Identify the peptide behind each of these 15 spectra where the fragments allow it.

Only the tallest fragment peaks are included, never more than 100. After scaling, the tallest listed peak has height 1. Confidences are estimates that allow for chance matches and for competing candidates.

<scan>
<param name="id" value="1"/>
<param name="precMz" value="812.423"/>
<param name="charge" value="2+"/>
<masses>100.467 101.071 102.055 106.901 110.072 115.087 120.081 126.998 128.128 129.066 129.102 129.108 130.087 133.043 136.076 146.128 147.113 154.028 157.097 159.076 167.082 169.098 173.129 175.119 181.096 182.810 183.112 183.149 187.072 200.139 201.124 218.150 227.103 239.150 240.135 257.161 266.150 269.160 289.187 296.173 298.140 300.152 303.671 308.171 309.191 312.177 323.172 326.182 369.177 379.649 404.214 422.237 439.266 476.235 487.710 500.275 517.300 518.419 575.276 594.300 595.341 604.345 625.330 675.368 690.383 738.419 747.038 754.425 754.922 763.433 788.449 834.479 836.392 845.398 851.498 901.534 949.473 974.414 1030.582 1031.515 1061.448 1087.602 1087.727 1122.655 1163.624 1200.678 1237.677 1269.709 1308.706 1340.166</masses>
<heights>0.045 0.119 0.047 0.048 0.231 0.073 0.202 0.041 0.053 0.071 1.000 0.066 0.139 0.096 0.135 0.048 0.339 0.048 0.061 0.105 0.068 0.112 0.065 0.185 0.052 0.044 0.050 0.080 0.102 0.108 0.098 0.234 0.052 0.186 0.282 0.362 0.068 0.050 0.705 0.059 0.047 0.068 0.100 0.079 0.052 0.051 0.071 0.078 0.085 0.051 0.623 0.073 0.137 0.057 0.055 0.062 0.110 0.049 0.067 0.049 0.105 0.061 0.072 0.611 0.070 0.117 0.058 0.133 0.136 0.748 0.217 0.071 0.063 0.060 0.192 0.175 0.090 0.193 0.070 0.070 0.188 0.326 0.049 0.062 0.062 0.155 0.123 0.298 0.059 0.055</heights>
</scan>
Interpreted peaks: nothing assigned
ID: unassigned

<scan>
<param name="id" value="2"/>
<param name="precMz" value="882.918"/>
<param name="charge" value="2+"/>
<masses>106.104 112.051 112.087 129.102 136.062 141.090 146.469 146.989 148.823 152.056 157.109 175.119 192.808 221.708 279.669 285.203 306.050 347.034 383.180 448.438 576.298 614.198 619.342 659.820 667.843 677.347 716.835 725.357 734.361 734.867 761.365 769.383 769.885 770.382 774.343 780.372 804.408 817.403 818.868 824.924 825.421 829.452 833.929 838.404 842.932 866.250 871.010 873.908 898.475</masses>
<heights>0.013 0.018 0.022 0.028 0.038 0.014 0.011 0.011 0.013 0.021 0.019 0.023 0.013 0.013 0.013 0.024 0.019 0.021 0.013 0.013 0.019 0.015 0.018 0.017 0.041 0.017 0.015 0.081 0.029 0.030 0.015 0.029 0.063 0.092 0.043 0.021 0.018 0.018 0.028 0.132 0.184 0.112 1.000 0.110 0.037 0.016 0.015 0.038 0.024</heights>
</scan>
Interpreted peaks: nothing assigned
ID: no reliable match

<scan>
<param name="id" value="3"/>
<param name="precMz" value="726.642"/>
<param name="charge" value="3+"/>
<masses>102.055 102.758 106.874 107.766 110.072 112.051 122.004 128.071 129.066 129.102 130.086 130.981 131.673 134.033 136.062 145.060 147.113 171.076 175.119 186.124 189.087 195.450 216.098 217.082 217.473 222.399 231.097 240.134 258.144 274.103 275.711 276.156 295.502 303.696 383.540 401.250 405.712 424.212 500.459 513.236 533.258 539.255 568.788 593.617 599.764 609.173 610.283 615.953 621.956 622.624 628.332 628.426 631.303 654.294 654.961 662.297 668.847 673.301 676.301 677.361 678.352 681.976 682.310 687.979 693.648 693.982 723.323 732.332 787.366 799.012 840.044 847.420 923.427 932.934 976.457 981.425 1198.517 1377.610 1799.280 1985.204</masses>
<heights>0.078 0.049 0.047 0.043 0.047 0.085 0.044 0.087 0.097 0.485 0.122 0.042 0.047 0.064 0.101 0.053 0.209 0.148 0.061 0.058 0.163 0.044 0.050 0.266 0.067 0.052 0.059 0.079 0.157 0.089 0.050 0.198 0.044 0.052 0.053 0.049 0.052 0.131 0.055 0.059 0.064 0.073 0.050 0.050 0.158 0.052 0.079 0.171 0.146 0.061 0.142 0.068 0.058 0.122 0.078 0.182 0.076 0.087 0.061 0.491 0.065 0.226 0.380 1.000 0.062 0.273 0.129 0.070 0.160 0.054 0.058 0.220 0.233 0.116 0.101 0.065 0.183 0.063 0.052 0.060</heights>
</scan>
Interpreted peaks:
- 129.102: y1-H2O
- 693.982: precursor-H3PO4(3+)
- 217.082: b2
- 847.420: y7
- 147.113: y1
- 276.156: y2
- 662.297: y5
- 189.087: a2
- 258.144: y2-H2O
- 424.212: y7(2+)
- 130.086: y1-NH3
- 976.457: y8
- 274.103: b3
- 102.055: Imm-E
- 539.255: y9(2+)
- 732.332: y13-H3PO4(2+)
- 981.425: y17(2+)
- 533.258: y4
ID: TDGSQKTES(+79.97)STEGKEQEEK, 0.35; or TDGSQKTESS(+79.97)TEGKEQEEK, 0.30; or TDGSQKT(+79.97)ESSTEGKEQEEK, 0.30
Positional isomers that this scan does not fully resolve.

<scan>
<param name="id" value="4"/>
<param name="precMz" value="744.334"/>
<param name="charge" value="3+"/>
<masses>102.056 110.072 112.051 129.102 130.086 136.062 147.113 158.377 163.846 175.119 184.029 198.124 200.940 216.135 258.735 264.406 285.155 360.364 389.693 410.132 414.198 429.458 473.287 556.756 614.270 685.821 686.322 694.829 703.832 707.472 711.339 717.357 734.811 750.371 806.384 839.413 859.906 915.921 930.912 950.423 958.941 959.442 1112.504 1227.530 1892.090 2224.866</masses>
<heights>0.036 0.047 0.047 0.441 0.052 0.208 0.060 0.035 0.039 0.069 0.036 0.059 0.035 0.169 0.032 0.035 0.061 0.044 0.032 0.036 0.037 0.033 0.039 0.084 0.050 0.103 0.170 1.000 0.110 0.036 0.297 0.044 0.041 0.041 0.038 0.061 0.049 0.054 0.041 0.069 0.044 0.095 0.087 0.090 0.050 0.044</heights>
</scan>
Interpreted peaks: nothing assigned
ID: unidentified

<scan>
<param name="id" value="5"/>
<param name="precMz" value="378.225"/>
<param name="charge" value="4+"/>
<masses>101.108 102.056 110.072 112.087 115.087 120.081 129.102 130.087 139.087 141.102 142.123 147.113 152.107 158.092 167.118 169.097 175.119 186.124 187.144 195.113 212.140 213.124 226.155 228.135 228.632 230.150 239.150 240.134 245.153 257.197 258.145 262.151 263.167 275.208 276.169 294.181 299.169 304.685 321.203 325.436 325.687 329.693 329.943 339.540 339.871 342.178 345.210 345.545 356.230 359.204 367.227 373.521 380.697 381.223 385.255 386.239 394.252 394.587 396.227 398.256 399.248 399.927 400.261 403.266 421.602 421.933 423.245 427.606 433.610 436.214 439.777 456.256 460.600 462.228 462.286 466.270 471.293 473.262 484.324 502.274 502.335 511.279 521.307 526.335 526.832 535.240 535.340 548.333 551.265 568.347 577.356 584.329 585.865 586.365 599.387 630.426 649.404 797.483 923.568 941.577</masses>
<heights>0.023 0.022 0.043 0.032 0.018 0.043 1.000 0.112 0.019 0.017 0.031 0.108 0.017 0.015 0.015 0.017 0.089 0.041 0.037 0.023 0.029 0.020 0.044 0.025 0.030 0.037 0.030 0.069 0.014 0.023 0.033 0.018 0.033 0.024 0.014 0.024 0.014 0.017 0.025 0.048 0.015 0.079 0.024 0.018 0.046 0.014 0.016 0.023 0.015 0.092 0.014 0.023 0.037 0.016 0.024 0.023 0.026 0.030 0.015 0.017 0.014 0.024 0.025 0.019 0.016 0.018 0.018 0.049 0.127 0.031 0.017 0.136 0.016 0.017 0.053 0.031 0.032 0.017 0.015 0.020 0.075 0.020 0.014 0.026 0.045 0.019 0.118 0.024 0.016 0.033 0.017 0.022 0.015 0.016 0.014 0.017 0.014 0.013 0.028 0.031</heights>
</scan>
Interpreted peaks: nothing assigned
ID: no peptide assigned

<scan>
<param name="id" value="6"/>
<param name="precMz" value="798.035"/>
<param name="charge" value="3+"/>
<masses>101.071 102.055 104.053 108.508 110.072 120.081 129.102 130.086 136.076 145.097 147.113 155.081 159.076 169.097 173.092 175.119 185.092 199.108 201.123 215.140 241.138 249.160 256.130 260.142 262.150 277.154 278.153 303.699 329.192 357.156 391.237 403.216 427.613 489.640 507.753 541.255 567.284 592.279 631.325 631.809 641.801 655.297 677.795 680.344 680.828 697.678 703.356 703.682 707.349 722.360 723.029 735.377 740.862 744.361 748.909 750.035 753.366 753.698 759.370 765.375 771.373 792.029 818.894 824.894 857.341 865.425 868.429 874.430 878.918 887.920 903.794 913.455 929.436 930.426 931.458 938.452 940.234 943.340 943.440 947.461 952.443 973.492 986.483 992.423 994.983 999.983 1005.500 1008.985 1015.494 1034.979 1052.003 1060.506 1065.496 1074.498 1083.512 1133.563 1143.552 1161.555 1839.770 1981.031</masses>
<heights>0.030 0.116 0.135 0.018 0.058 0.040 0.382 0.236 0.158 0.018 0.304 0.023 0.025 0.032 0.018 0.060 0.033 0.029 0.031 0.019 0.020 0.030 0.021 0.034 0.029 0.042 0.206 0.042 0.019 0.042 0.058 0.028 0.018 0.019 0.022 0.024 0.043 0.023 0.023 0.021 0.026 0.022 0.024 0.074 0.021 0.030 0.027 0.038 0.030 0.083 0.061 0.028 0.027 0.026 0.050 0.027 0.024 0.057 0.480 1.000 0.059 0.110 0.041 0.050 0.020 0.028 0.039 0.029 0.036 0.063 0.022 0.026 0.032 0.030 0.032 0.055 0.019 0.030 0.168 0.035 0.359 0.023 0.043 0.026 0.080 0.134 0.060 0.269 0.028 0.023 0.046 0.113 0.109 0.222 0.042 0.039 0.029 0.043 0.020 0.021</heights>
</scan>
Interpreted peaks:
- 765.375: precursor-H3PO4(3+)
- 759.370: b7-H3PO4
- 129.102: y1-H2O
- 952.443: b17-H3PO4(2+)
- 147.113: y1
- 1008.985: b18-H3PO4(2+)
- 130.086: y1-NH3
- 1074.498: b19-H3PO4(2+)
- 278.153: y2
- 104.053: Imm-M
- 102.055: a1
- 792.029: precursor-H2O(3+)
- 680.344: y17(3+)
- 887.920: b16-H3PO4(2+)
- 1005.500: y8
- 391.237: y3
- 1161.555: b11-H3PO4
- 567.284: y9(2+)
- 818.894: y14(2+)
- 120.081: Imm-F
- 868.429: y15(2+)
- 1133.563: y9
- 260.142: y2-H2O
- 931.458: b9-H3PO4
- 201.123: internal VT
- 101.071: Imm-Q
- 403.216: y6(2+)
- 992.423: b17-H2O(2+)
- 159.076: a2
- 155.081: internal TA-H2O
- 680.828: b13-H3PO4(2+)
- 631.809: y10(2+)
- 145.097: internal TA-CO
- 173.092: internal TA
ID: EGS(+79.97)FRVTTATEQAEREEIMK, 0.75; or EGSFRVT(+79.97)TATEQAEREEIMK, 0.10; or EGSFRVTT(+79.97)ATEQAEREEIMK, 0.05
Positional isomers that this scan does not fully resolve.

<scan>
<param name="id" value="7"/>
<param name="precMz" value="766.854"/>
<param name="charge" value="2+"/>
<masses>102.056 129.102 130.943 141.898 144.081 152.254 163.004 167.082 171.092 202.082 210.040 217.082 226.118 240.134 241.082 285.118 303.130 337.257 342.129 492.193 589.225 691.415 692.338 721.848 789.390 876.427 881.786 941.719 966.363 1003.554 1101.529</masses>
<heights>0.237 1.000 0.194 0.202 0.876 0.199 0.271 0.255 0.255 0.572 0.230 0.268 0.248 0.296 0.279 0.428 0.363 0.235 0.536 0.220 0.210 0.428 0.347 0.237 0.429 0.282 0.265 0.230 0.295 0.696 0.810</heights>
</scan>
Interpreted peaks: nothing assigned
ID: none found

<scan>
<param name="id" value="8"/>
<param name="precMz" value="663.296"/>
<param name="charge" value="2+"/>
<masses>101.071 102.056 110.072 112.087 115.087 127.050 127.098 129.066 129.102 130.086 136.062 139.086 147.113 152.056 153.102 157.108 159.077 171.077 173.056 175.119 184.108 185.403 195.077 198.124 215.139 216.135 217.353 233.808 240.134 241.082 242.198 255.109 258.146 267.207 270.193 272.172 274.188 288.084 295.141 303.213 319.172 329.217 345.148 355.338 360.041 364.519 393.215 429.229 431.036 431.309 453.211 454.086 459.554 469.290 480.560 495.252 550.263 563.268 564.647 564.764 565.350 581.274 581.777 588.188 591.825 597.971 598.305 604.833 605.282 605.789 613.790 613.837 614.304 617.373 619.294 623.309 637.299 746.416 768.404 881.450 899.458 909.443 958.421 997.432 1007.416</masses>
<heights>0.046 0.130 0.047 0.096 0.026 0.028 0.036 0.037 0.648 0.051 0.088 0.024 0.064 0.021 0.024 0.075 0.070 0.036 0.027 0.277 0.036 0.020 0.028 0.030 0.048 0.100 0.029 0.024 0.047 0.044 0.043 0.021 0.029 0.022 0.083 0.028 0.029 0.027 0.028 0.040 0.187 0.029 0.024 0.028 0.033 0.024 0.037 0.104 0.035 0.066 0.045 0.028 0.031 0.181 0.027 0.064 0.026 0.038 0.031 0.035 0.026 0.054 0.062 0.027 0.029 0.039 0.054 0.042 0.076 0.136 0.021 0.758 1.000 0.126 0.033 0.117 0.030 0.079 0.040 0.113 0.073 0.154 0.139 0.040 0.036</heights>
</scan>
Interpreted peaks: nothing assigned
ID: unassigned

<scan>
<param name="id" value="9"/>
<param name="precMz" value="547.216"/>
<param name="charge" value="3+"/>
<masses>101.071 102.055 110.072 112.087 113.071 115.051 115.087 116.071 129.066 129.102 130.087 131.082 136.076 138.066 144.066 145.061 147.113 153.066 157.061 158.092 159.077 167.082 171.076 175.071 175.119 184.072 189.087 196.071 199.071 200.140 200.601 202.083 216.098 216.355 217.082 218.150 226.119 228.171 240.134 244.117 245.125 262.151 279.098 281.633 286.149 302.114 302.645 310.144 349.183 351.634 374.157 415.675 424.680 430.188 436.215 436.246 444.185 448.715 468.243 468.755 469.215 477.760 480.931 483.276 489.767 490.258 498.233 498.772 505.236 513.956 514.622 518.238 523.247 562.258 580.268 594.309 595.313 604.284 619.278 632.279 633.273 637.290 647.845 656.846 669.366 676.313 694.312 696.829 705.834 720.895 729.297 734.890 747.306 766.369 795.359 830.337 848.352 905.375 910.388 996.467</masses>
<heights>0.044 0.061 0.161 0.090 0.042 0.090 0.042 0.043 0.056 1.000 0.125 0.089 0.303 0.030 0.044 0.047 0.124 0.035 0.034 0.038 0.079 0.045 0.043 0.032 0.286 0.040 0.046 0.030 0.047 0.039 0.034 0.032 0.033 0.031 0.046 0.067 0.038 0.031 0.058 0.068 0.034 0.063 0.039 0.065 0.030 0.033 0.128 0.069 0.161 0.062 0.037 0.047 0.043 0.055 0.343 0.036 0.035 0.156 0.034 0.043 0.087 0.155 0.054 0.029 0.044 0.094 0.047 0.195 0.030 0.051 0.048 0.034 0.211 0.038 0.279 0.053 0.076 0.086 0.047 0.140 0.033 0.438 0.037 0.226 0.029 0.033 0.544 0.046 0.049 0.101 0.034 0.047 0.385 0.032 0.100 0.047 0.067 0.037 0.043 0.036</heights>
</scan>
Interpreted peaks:
- 694.312: y8
- 637.290: y7
- 747.306: b7-H3PO4
- 436.215: y4
- 136.076: Imm-Y
- 175.119: y1
- 580.268: y6
- 523.247: y5
- 349.183: y3
- 632.279: b6-H3PO4
- 795.359: y9
- 112.087: Imm-R-NH3
- 115.051: b2
- 131.082: internal TG-CO
- 469.215: b5-H3PO4
- 159.077: internal TG
- 310.144: y7-H2O(2+)
- 848.352: b8-H3PO4
- 281.633: y6-H2O(2+)
- 262.151: y2
- 102.055: Imm-E
- 199.071: internal DT-H2O
- 619.278: y7-H2O
- 145.061: internal GS
- 189.087: internal DT-CO
- 217.082: internal DT
- 424.680: b8-H3PO4(2+)
- 910.388: y10
- 184.072: b3-H3PO4
- 279.098: internal YD
- 562.258: y6-H2O
- 158.092: y1-NH3
- 905.375: b9-H3PO4
- 374.157: b7-H3PO4(2+)
- 157.061: internal SS-H2O
- 245.125: y2-NH3
- 633.273: b6-H3PO4 iso1
- 216.098: internal TGG
- 175.071: internal SS
- 202.083: internal GGS
- 286.149: internal RE
- 505.236: y5-H2O
ID: GGS(+79.97)REYDTGGGSSSSR, 0.99

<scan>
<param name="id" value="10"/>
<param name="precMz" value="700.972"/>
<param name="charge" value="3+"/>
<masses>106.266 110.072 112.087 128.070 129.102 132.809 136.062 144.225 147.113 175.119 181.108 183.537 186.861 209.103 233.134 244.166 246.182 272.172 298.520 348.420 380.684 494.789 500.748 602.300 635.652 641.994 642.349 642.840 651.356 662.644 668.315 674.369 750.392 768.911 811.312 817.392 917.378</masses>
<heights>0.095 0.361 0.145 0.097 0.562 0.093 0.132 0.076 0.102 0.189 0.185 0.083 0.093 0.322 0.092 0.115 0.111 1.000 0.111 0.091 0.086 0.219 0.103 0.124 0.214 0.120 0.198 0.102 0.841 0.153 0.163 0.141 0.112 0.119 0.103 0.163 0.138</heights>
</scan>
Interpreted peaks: nothing assigned
ID: unknown

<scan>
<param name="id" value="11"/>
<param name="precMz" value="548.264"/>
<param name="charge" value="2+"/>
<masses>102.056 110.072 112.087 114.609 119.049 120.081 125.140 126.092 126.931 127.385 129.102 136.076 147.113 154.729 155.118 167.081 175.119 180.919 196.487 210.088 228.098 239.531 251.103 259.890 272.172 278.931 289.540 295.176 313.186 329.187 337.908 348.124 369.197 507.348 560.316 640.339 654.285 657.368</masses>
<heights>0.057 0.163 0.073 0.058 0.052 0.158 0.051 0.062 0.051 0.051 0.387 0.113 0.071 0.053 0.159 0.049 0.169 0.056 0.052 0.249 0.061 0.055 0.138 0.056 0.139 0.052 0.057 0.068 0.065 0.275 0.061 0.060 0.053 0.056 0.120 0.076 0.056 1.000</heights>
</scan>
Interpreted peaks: nothing assigned
ID: no confident match

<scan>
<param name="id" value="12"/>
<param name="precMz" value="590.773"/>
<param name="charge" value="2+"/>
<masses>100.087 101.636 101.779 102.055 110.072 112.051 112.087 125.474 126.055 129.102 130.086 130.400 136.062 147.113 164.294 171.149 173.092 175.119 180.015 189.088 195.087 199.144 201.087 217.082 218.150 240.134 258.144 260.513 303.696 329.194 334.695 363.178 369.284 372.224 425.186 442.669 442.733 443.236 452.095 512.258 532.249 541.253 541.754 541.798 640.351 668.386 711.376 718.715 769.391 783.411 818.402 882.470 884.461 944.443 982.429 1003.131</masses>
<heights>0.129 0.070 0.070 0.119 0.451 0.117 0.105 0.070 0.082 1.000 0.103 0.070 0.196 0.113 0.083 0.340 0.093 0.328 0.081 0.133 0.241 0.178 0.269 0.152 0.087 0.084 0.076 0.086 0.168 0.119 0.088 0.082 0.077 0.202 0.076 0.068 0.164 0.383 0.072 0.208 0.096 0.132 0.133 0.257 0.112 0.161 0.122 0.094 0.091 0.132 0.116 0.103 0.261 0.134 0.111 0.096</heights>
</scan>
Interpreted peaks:
- 443.236: y5
- 175.119: y1
- 201.087: b2
- 541.798: precursor-H3PO4(2+)
- 512.258: y6-H3PO4
- 102.055: Imm-E
- 640.351: b6-H3PO4
- 112.087: Imm-R-NH3
- 882.470: y9-H3PO4
- 173.092: a2
- 769.391: y8-H3PO4
- 425.186: y8-H2O(2+)
ID: AEIEKS(+79.97)PGGGR, 0.99

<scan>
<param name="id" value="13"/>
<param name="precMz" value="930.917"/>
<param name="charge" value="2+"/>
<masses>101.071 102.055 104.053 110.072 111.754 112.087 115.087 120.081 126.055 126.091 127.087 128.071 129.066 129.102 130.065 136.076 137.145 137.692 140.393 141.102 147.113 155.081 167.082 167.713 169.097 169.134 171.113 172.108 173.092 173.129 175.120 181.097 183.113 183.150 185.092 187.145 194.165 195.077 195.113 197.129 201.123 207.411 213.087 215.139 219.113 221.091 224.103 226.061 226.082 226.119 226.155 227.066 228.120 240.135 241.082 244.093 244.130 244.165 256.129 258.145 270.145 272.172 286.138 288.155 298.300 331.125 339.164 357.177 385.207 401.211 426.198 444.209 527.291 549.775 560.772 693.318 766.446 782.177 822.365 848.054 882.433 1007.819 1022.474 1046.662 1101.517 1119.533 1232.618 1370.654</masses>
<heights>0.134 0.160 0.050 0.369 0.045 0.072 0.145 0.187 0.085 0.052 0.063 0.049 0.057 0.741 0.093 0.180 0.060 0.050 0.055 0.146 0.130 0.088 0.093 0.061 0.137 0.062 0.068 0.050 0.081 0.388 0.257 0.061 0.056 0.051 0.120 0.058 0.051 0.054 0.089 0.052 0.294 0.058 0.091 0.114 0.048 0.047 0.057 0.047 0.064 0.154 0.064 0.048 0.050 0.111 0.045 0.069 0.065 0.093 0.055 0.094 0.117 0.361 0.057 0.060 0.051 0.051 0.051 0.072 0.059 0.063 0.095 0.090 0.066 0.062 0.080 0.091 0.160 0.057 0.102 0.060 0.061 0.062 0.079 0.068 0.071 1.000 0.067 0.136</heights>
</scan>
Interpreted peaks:
- 1119.533: y9
- 173.129: a2
- 272.172: y2
- 201.123: b2
- 175.120: y1
- 136.076: Imm-Y
- 102.055: Imm-E
- 270.145: b3-H2O
- 822.365: y6
- 693.318: y5
- 444.209: b5-H3PO4
- 1022.474: y8
- 357.177: b4-H3PO4
- 112.087: Imm-R-NH3
- 1101.517: y9-H2O
- 1232.618: y10
- 401.211: y3
- 288.155: b3
- 385.207: internal SSLP
- 183.113: b2-H2O
ID: TVSS(+79.97)SSLPSLEEYEPR, 0.40; or TVSSS(+79.97)SLPSLEEYEPR, 0.30; or TVSSSS(+79.97)LPSLEEYEPR, 0.20; or TVS(+79.97)SSSLPSLEEYEPR, 0.05
Positional isomers that this scan does not fully resolve.

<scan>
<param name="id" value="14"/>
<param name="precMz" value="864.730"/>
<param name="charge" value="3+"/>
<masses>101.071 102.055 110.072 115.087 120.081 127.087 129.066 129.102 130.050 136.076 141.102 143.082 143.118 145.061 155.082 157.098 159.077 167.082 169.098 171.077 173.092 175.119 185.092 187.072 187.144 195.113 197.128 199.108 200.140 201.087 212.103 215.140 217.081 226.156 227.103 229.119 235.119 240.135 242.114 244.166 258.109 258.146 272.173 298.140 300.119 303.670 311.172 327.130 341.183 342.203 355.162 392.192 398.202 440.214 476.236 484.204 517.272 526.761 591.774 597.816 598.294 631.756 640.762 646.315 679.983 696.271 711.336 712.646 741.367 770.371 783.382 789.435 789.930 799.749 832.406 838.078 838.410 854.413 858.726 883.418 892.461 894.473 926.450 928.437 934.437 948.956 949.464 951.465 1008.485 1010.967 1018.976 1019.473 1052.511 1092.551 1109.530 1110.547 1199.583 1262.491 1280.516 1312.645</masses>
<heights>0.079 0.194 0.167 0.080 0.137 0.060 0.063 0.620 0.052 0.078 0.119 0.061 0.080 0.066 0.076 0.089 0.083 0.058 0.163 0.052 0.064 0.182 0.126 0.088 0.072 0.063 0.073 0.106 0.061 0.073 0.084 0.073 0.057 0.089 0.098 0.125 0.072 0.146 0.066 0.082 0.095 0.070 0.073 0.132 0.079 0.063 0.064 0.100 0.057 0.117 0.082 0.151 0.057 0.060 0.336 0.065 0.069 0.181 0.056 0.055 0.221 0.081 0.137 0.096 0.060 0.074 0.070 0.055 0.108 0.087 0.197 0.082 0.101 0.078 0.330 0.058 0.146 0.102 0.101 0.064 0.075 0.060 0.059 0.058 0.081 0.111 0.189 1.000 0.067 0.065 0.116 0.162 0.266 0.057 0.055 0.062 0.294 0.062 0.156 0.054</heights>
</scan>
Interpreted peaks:
- 951.465: y8
- 476.236: y8(2+)
- 1199.583: y10
- 1052.511: y9
- 598.294: b6-H3PO4
- 783.382: y6
- 102.055: Imm-E
- 949.464: y17(2+) iso1
- 175.119: y1
- 526.761: y9(2+)
- 110.072: Imm-H
- 169.098: internal PA
- 1280.516: b12
- 392.192: y6(2+)
- 120.081: Imm-F
- 640.762: b12(2+)
- 185.092: internal SP
- 141.102: internal PA-CO
- 948.956: y17(2+)
- 199.108: internal TP
- 854.413: y7
- 858.726: precursor-H2O(3+)
- 646.315: y5
- 258.109: b3-H3PO4
- 157.098: internal SP-CO
- 355.162: b4-H3PO4
- 631.756: b12-H2O(2+)
- 934.437: y8-NH3
- 696.271: b6
- 517.272: y4
- 195.113: internal PP
- 1110.547: y20-NH3(2+)
- 167.082: internal SP-H2O
- 217.081: internal SE
- 591.774: b12-H3PO4(2+)
- 171.077: b2-H2O
ID: TSS(+79.97)PRSPPSSSEIFTPAHEENVR, 0.40; or TSSPRS(+79.97)PPSSSEIFTPAHEENVR, 0.30; or TS(+79.97)SPRSPPSSSEIFTPAHEENVR, 0.20; or T(+79.97)SSPRSPPSSSEIFTPAHEENVR, 0.05
Positional isomers that this scan does not fully resolve.

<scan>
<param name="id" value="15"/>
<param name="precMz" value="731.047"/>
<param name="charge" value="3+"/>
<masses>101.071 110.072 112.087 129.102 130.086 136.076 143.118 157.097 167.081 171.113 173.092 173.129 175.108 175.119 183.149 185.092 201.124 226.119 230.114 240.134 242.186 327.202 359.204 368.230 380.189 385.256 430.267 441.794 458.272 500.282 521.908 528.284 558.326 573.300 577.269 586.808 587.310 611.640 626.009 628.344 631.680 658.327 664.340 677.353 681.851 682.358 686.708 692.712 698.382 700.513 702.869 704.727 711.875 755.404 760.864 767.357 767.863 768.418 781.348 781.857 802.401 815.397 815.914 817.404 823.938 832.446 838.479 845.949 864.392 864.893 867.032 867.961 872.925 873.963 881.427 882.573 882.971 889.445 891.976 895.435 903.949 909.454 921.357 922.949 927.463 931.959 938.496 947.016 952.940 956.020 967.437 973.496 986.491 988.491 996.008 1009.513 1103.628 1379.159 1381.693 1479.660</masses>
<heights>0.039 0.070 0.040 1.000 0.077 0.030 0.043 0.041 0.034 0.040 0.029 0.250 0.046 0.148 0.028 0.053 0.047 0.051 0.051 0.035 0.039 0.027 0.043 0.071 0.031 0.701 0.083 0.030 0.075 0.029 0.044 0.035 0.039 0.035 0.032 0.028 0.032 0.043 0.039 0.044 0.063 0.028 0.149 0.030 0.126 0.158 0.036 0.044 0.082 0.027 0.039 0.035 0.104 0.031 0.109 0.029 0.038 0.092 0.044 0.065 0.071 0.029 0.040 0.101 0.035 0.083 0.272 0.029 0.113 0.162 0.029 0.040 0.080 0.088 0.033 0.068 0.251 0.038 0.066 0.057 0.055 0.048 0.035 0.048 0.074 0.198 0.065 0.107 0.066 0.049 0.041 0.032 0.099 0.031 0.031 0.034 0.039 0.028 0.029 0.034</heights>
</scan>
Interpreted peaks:
- 385.256: y3
- 838.479: y7
- 882.971: y16-H3PO4(2+)
- 173.129: a2
- 931.959: y16(2+)
- 664.340: y17(3+)
- 175.119: y1
- 760.864: y13(2+)
- 947.016: y17-H3PO4(2+)
- 711.875: y13-H3PO4(2+)
- 817.404: y14(2+)
- 768.418: y14-H3PO4(2+)
- 832.446: y15-H3PO4(2+)
- 430.267: b4
- 698.382: precursor-H3PO4(3+)
- 872.925: y15-NH3(2+)
- 368.230: y3-NH3
- 895.435: b16-NH3(2+)
- 903.949: b16(2+)
- 230.114: internal TQ
- 226.119: internal PQ
- 922.949: y16-H2O(2+)
- 201.124: b2
- 628.344: b12-H3PO4(2+)
- 112.087: Imm-R-NH3
- 558.326: b5
- 242.186: internal LK
- 101.071: Imm-Q
- 881.427: y15(2+)
- 996.008: y17(2+)
- 500.282: y4
- 327.202: b6-H2O(2+)
ID: SLKTQLSQGRSS(+79.97)PQLDPLR, 0.65; or SLKTQLS(+79.97)QGRSSPQLDPLR, 0.20; or SLKTQLSQGRS(+79.97)SPQLDPLR, 0.15
Positional isomers that this scan does not fully resolve.

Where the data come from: The sample under study is from Homo sapiens. MS/MS acquired on Q Exactive HF.